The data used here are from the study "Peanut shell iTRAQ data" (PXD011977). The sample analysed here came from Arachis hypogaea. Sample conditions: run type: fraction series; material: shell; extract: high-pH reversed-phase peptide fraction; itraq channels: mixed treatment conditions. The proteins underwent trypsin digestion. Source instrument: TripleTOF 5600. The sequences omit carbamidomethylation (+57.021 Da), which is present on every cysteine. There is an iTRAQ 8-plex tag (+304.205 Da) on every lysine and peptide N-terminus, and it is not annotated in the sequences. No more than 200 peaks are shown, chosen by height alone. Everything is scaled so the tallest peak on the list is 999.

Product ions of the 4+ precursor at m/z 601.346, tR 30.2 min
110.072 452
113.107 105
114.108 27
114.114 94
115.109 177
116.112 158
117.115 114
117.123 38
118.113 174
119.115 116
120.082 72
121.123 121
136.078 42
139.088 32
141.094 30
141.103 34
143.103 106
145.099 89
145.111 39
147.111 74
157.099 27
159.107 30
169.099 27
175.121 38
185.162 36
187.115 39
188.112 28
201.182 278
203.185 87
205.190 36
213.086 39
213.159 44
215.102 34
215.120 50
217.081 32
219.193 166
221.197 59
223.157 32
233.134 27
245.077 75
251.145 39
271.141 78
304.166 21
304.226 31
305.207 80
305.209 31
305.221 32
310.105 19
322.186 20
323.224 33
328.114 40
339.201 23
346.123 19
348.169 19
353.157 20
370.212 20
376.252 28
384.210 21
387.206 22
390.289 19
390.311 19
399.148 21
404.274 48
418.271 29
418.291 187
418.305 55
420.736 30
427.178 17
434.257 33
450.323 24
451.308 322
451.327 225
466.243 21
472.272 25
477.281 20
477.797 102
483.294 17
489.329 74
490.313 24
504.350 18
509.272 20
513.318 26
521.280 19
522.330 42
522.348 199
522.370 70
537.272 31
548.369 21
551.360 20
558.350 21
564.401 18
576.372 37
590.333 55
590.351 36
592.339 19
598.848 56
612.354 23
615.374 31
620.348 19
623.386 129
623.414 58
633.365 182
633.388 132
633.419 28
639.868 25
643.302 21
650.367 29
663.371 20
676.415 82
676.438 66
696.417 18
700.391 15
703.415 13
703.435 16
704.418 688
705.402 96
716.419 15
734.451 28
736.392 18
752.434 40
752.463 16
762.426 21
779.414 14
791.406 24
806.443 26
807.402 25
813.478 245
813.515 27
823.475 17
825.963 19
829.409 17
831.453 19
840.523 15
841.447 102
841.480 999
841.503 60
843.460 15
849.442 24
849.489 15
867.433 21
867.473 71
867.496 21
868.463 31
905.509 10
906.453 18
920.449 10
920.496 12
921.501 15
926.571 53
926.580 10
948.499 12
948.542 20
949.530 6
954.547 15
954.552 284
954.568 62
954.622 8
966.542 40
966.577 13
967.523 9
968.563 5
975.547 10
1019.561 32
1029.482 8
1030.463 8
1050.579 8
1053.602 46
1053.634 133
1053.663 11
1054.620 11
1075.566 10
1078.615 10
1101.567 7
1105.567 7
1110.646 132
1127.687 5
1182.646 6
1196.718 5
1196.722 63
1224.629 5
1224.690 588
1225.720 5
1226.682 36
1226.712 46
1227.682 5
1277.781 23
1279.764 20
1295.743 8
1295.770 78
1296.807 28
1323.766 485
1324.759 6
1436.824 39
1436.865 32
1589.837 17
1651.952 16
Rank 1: LASGAHIVGNVIVDETAK
Certainty: 99%
Close rivals: -
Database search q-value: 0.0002 | Protein's organism: Arachis hypogaea | Observed mass: 2401.355 Da | Order taken from the database: none
Marked peaks:
  451.327 y1
  522.348 y2
  623.414 y3
  752.434 y4
  867.473 y5
  966.542 y6
  418.291 b1
  489.329 b2
  576.372 b3
  633.388 b4
  704.418 b5
  841.480 b6
  954.568 b7
  477.797 b7²⁺
  1053.634 b8
  1110.646 b9
  1224.690 b10
  1323.766 b11
  1436.865 b12
  825.963 b14²⁺
  948.542 y6-H2O
  949.530 y6-NH3
  905.509 y15-NH3²⁺
  558.350 b3-H2O
  615.374 b4-H2O
  823.475 b6-H2O
  967.523 b17-H2O²⁺
  548.369 a3
  926.571 a7
  1295.770 a11
  213.159 internal IV
  215.102 internal VD
  217.081 internal DE-CO
  245.077 internal DE
  271.141 internal VGN
  322.186 internal AHI
  328.114 internal DET-H2O
  346.123 internal DET
  353.157 internal SGAH
  110.072 imm. H
  113.107 tag reporter
  114.108 tag reporter
  114.114 tag reporter
  115.109 tag reporter
  116.112 tag reporter
  117.115 tag reporter
  117.123 tag reporter
  118.113 tag reporter
  119.115 tag reporter
  1324.759 b11 M+1